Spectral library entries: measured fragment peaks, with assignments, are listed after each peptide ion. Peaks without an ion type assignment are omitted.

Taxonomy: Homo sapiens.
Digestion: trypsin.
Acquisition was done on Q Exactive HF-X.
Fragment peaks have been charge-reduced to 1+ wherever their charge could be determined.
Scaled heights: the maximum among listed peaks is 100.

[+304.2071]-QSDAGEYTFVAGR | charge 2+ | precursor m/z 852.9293
112.087 6 immonium R-NH3
120.081 14 immonium F
136.076 15 immonium Y
158.093 7 y1-NH3
175.119 23 y1
187.072 3 DA internal
215.114 5 y2-NH3
232.141 7 y2
247.108 5 YT-H2O internal
247.144 2 FV internal
249.124 3 TF internal
265.118 2 YT internal
286.151 7 y3-NH3
303.178 10 y3
305.214 10 tag ion
385.220 3 y4-NH3
402.246 8 y4
405.278 7 a1
433.274 20 b1
520.306 3 b2
549.315 8 y5
635.333 21 b3
650.363 5 y6
706.370 9 b4
763.392 8 b5
813.426 25 y7
864.438 3 a6
892.435 33 b6
942.473 3 y8
999.491 11 y9
1055.498 8 b7
1070.528 95 y10
1138.536 14 b8-H2O
1156.547 12 b8
1168.530 3 y11-NH3
1185.555 9 y11
1272.588 25 y12
1303.612 4 b9
1704.853 100 prec
Estimated probability: 99%

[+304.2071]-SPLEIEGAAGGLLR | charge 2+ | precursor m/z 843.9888
112.087 3 immonium R-NH3
158.093 4 y1-NH3
175.119 31 y1
228.134 2 GGL internal
271.177 6 y2-NH3
288.203 3 y2
305.214 14 tag ion
340.187 9 PLE internal
364.252 14 a1
392.247 42 b1
453.271 2 PLEI internal
458.308 3 y4
515.331 4 y5
569.338 3 y6-NH3
574.390 4 a3
582.314 3 PLEIE internal
586.368 4 y6
602.385 6 b3
657.403 2 y7
714.427 35 y8
731.427 17 b4
956.554 25 y10
973.553 10 b6
1030.575 10 b7
1085.597 10 y11
1101.611 6 b8
1172.646 3 b9
1198.680 5 y12
1286.691 3 b11
1295.733 62 y13
1686.973 100 prec
Estimated probability: 99%

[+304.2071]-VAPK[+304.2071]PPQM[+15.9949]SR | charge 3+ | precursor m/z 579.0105
158.092 9 y1-NH3
175.119 53 y1
262.151 14 y2
305.214 37 tag ion
376.288 38 a1
404.283 70 b1
475.321 60 b2
570.300 9 y5-CH4SO
666.375 13 y9++
667.352 83 y6-CH4SO
731.351 22 y6
976.681 24 a4
1004.676 82 b4
1196.708 100 y8-CH4SO
1260.704 17 y8
1267.746 93 y9-CH4SO
Estimated probability: 99%

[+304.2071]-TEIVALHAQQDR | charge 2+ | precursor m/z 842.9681
110.072 10 immonium H
158.092 2 y1-NH3
175.119 28 y1
305.214 5 tag ion
322.188 2 ALH internal
337.162 2 HAQ internal
406.262 8 b1
418.204 3 y3
507.311 2 a2
534.823 2 b7++
535.305 15 b2
546.263 4 y4
617.300 9 y5
620.396 4 a3
634.371 2 b9++
648.389 12 b3
737.333 6 y6-NH3
747.458 12 b4
754.359 13 y6
818.495 21 b5
833.966 2 prec-H2O++
867.442 7 y7
921.454 2 y8-NH3
931.579 14 b6
938.480 14 y8
1037.548 13 y9
1068.637 4 b7
1139.676 4 b8
1150.633 13 y10
1279.676 11 y11
1684.930 100 prec
Estimated probability: 99%

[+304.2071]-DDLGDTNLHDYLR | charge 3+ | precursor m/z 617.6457
110.072 100 immonium H
112.087 4 immonium R-NH3
136.076 4 immonium Y
158.093 6 y1-NH3
173.056 3 GD internal
175.119 34 y1
216.098 6 TN internal
251.103 4 DY-CO internal
251.151 6 LH internal
253.093 13 HD internal
271.177 5 y2-NH3
279.098 4 DY internal
288.203 6 y2
305.214 6 tag ion
366.177 3 LHD internal
416.157 6 HDY internal
420.242 10 b1
451.267 44 y3
529.242 5 LHDY internal
535.269 63 b2
549.267 3 y4-NH3
566.294 37 y4
648.353 19 b3
686.325 3 y5-NH3
703.353 64 y5
705.373 15 b4
816.437 9 y6
817.440 9 y6 iso1
820.402 35 b5
903.439 6 b6-H2O
921.450 6 b6
930.481 4 y7
1014.503 3 y8-NH3
1017.481 3 b7-H2O
1035.492 12 b7
1186.555 4 y10-NH3
1203.576 10 y10
Estimated probability: 99%